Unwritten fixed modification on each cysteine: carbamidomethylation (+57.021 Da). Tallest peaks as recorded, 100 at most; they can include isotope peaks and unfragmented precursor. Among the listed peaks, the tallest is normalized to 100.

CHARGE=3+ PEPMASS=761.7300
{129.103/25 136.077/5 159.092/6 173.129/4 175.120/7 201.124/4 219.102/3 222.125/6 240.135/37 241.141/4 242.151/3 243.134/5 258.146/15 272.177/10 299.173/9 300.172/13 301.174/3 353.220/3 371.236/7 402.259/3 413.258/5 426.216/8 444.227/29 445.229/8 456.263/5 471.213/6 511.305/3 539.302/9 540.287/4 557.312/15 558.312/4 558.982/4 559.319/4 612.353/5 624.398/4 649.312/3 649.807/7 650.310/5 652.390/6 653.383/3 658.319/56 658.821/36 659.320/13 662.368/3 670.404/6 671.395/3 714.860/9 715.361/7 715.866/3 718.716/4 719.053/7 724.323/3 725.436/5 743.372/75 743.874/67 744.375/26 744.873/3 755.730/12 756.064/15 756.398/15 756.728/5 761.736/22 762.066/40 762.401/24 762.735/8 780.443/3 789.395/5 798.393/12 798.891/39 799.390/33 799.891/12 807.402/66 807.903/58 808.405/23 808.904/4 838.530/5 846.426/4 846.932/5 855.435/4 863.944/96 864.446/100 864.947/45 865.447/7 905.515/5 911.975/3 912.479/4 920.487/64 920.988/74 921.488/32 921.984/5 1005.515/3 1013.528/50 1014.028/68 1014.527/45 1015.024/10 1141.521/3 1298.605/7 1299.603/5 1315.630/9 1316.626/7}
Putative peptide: EKWLLQGIPAGTAEEEEARR
Estimated confidence: firm, 99%
Modifications: none | Molecular formula: C99H159N29O33 | Theoretical neutral mass: 2282.1655 Da | Error: +1.2 ppm | Explained intensity: 92% | Protein: PALM2-AKAP2 fusion protein (PALM2AKAP2, Q9Y2D5) | Organism: Homo sapiens | Observed mass: 2282.168 Da
Ion assignments: 175.12: y1 +R, 402.26: y3 +AR, 789.40: y6 +EEE, 1315.63: y12, 658.32: y12²⁺, 714.86: y13²⁺ +I, 743.37: y14²⁺ +G, 807.40: y15²⁺ +Q, 863.94: y16²⁺ +L, 920.49: y17²⁺ +L, 1013.53: y18²⁺ +W, 718.72: y19³⁺ +K, 258.15: b2 +EK, 444.23: b3 +W, 557.31: b4 +L, 1298.61: y12-NH3, 649.31: y12-H2O²⁺, 649.81: y12-NH3²⁺, 798.39: y15-H2O²⁺, 798.89: y15-NH3²⁺, 855.44: y16-NH3²⁺, 911.98: y17-NH3²⁺, 240.14: b2-H2O, 426.22: b3-H2O, 539.30: b4-H2O, 540.29: b4-NH3, 652.39: b5-H2O, 780.44: b6-H2O, 755.73: parent-H2O³⁺, 761.74: parent³⁺, 242.15: internal-LQ, 272.18: internal-WL-CO, 299.17: internal-LQG, 300.17: internal-WL, 413.26: internal-WLL, 159.09: imm W, 241.14: b2-H2O isotope, 301.17: internal-WL isotope, 445.23: b3 isotope, 558.31: b4 isotope, 650.31: y12-NH3²⁺ isotope, 658.82: y12²⁺ isotope, 659.32: y12²⁺ 2nd isotope, 715.36: y13²⁺ isotope, 715.87: y13²⁺ 2nd isotope, 719.05: y19³⁺ isotope, 743.87: y14²⁺ isotope, 744.38: y14²⁺ 2nd isotope, 744.87: y14²⁺ 3rd isotope, 756.06: parent-H2O³⁺ isotope, 756.40: parent-H2O³⁺ 2nd isotope, 756.73: parent-H2O³⁺ 3rd isotope, 762.07: parent³⁺ isotope, 762.40: parent³⁺ 2nd isotope, 762.74: parent³⁺ 3rd isotope, 799.39: y15-NH3²⁺ isotope, 799.89: y15-NH3²⁺ 2nd isotope, 807.90: y15²⁺ isotope, 808.41: y15²⁺ 2nd isotope, 808.90: y15²⁺ 3rd isotope, 864.45: y16²⁺ isotope, 864.95: y16²⁺ 2nd isotope, 865.45: y16²⁺ 3rd isotope, 912.48: y17-NH3²⁺ isotope, 920.99: y17²⁺ isotope, 921.49: y17²⁺ 2nd isotope, 921.98: y17²⁺ 3rd isotope, 1014.03: y18²⁺ isotope, 1014.53: y18²⁺ 2nd isotope, 1015.02: y18²⁺ 3rd isotope, 1299.60: y12-NH3 isotope, 1316.63: y12 isotope

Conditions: The sample was taken from Homo sapiens. The peptides result from digestion with trypsin. The technique used to fragment the peptides was HCD.